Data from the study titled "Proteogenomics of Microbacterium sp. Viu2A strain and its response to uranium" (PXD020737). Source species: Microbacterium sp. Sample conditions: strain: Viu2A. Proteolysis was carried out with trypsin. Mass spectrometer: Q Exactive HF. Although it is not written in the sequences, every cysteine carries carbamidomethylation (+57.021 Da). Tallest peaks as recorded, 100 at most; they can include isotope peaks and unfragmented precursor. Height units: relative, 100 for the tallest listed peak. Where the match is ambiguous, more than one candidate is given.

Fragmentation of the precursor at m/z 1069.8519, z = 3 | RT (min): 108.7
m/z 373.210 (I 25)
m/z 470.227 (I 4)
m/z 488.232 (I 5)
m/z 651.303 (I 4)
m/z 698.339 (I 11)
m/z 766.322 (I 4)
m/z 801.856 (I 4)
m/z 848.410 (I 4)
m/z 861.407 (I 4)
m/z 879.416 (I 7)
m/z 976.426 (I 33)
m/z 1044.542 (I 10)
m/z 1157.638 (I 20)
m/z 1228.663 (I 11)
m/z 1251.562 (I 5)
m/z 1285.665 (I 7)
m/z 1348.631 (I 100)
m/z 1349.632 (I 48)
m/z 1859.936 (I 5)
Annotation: 1348.631: y12+, 1349.632: y12+ iso1, 373.210: y3+, 1157.638: b11+, 1228.663: b12+, 1044.542: b10+, 1285.665: b13+, 879.416: y7+, 1251.562: y11+, 1859.936: b18+, 488.232: y4+, 766.322: y6+, 651.303: y5+, 861.407: y7-H2O+, 470.227: y4-H2O+, 848.410: b8+
Suggested sequence: TPAKDFTSPVIAGWSDSVPGSEVLDYDPEK (strong, 90%)
Error: +1.3 ppm | Share of listed intensity explained: 84% | Residues the ladder does not order: T1-S8, P9-V10, W14-V18, G20-V23, P28-K30